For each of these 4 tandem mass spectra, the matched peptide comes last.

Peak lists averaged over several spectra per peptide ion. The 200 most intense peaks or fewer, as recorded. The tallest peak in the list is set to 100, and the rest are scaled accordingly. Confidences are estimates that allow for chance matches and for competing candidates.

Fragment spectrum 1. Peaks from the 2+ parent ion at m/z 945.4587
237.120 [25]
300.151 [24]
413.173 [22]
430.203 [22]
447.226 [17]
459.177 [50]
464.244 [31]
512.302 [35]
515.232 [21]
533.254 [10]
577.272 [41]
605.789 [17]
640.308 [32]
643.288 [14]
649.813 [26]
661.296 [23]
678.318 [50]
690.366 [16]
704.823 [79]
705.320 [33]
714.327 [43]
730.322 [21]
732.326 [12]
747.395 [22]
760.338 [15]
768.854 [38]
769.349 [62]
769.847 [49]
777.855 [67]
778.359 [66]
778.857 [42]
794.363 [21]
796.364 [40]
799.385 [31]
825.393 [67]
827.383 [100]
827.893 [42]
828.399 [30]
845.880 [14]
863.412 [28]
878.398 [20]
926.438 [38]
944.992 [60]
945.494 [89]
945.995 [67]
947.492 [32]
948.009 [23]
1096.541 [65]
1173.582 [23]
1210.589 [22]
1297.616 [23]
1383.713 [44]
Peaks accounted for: 825.39 -> b7; 1096.54 -> b10; 678.32 -> b6; 459.18 -> NSEQ internal; 577.27 -> b5; 926.44 -> b8; 464.24 -> y4; 237.12 -> y2; 1297.62 -> b12; 661.30 -> b6-NH3; 413.17 -> b4-NH3; 1210.59 -> b11; 430.20 -> b4; 794.36 -> y7; 447.23 -> y4-NH3
Ranked matches:
#1 QIGMFTFTGLNSEQVAF	secure, 99%
Stretches of unproven order: Q1-M4, G9-L10, Q14-V15, A16-F17

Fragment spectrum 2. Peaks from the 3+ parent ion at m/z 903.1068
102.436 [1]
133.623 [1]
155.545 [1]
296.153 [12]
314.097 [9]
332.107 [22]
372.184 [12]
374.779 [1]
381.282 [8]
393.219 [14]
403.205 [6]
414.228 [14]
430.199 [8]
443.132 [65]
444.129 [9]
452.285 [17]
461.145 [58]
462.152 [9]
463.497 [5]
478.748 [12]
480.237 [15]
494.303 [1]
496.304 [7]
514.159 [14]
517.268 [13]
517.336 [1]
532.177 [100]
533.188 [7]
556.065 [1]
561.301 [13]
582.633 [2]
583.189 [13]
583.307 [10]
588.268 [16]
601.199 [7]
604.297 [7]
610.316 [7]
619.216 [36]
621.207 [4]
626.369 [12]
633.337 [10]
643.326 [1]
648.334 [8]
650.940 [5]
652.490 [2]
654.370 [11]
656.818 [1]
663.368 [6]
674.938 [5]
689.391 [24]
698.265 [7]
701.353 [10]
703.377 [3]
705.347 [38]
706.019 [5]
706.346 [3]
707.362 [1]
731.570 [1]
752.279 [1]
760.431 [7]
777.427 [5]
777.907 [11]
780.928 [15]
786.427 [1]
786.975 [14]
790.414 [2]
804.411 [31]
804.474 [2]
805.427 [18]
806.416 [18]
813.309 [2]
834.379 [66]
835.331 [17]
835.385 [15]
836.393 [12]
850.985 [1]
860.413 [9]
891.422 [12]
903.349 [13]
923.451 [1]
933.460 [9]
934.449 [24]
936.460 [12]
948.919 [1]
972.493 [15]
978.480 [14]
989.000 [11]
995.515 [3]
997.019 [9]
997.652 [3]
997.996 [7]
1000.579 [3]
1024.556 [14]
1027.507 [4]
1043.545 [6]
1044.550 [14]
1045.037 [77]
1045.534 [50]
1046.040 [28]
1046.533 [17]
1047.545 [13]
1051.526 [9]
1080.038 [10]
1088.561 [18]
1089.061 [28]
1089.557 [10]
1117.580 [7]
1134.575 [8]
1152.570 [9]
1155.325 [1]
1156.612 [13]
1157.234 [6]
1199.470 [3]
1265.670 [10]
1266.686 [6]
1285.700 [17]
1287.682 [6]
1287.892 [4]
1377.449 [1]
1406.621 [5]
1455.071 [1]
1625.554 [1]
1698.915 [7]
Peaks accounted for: 532.18 -> b5; 1045.04 -> y22++; 834.38 -> y8; 443.13 -> b4-H2O; 461.15 -> b4; 1045.53 -> y22++ iso1; 705.35 -> y7; 619.22 -> b6; 1046.04 -> y22++ iso2; 1089.06 -> y23++ iso1; 332.11 -> b3; 1088.56 -> y23++; 452.29 -> PAALV internal; 1046.53 -> y22++ iso3; 1285.70 -> y13; 835.39 -> y8 iso1; 514.16 -> b5-H2O; 517.27 -> y5; 561.30 -> PPPTPA internal; 296.15 -> PPT internal; 836.39 -> y8 iso2; 1080.04 -> y23-NH3++; 1089.56 -> y23++ iso2; 462.15 -> b4 iso1; 444.13 -> b4-H2O iso1; 314.10 -> b3-H2O; 933.46 -> y9; 604.30 -> y6; 698.27 -> b7-H2O; 1117.58 -> y11; 601.20 -> b6-H2O; 533.19 -> b5 iso1; 706.35 -> y7 iso1; 813.31 -> b8; 643.33 -> y13++; 707.36 -> y7 iso2
Ranked matches:
#1 [Acetyl]-SDSEASPPPTPAAATPAALVETSPSSAR	probable, 90%
Stretches of unproven order: S1-S3, P9-T15, P16-A17, A18-L19, P24-R28

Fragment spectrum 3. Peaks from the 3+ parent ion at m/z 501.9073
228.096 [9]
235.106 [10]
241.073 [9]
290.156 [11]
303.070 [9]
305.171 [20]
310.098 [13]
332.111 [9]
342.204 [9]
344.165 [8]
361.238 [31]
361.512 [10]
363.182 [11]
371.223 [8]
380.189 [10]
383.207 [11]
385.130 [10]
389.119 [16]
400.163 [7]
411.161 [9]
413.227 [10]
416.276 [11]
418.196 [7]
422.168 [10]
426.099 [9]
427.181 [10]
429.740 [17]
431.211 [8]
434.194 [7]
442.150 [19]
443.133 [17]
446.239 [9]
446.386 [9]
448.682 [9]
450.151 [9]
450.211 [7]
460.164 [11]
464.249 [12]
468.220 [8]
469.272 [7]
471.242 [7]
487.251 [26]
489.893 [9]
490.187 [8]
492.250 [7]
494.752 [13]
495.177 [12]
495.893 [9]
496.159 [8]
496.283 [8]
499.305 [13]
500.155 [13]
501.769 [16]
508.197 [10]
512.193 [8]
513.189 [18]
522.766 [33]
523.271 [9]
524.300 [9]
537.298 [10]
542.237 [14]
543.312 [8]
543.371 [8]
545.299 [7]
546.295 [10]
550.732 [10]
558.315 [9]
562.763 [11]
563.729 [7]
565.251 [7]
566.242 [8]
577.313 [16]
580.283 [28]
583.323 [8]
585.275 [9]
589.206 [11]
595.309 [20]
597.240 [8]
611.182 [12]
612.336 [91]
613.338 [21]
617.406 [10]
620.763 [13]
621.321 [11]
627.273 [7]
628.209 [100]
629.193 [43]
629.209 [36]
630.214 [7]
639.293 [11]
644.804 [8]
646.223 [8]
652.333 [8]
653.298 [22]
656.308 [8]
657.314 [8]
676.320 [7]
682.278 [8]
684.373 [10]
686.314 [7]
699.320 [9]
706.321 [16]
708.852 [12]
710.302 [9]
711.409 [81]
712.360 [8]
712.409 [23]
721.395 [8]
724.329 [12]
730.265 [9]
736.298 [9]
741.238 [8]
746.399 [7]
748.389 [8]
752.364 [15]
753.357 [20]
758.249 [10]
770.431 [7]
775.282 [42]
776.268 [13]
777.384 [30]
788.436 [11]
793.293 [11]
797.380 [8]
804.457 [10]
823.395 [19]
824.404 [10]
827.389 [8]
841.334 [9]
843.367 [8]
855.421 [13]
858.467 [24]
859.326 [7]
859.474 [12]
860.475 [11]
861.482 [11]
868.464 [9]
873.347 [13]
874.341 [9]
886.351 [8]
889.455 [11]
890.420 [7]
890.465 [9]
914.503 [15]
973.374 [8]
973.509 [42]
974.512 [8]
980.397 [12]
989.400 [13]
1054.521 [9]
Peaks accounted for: 628.21 -> b6-H2O; 612.34 -> y5; 711.41 -> y6; 629.19 -> b6-NH3; 775.28 -> b7-H2O; 973.51 -> y8; 629.21 -> b6-H2O iso1; 522.77 -> y9++; 361.24 -> y3; 580.28 -> y10++; 487.25 -> y8++; 858.47 -> y7; 712.41 -> y6 iso1; 613.34 -> y5 iso1; 595.31 -> y5-NH3; 442.15 -> b4-H2O; 513.19 -> b5-H2O; 429.74 -> y7++; 443.13 -> b4-NH3; 389.12 -> SDAD internal; 776.27 -> b7-NH3; 989.40 -> b9-NH3; 464.25 -> VNHI internal; 859.47 -> y7 iso1; 861.48 -> y7 iso3; 793.29 -> b7; 860.48 -> y7 iso2; 460.16 -> b4; 241.07 -> b2-NH3; 495.89 -> prec-H2O+++; 523.27 -> y9++ iso1; 646.22 -> b6; 974.51 -> y8 iso1; 563.73 -> b10-NH3++; 630.21 -> b6-H2O iso2
Ranked matches:
#1 QESDADFVNHITK	secure, 99%
Stretches of unproven order: Q1-S3, N9-H10, I11-K13

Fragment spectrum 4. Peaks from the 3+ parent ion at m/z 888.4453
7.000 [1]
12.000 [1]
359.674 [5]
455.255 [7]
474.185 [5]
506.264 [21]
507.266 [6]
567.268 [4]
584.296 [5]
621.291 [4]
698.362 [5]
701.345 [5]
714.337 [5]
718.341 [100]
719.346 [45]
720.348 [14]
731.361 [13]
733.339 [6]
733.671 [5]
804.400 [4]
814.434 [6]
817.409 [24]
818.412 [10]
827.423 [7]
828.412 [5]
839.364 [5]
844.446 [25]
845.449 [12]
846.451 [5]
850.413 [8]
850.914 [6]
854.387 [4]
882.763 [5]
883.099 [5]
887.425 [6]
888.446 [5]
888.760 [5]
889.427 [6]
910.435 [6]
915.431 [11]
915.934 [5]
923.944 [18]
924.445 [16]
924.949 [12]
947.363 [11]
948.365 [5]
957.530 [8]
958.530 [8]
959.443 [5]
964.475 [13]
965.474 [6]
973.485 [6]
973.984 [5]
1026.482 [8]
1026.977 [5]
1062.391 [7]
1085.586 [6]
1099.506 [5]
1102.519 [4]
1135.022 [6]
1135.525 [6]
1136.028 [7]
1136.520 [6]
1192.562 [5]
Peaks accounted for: 718.34 -> y6; 719.35 -> y6 iso1; 844.45 -> b7; 817.41 -> y7; 506.26 -> y4; 720.35 -> y6 iso2; 964.48 -> y8; 731.36 -> b6; 845.45 -> b7 iso1; 818.41 -> y7 iso1; 957.53 -> b8; 958.53 -> b8 iso1; 827.42 -> b7-NH3; 455.26 -> b4; 965.47 -> y8 iso1; 910.44 -> y16++; 1085.59 -> b9; 507.27 -> y4 iso1; 584.30 -> b5; 1192.56 -> y10; 714.34 -> b6-NH3; 883.10 -> prec-NH3+++ iso1; 828.41 -> b7-NH3 iso1; 882.76 -> prec-NH3+++; 359.67 -> y6++; 846.45 -> b7 iso2; 621.29 -> y5; 567.27 -> b5-NH3
Ranked matches:
#1 QQVVEFILQNSGQNNFVPDPSFR	secure, 99%
Stretches of unproven order: Q1-V4, N10-Q13, P20-R23

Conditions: The material is from Zea mays. Method used for fragmentation: CID.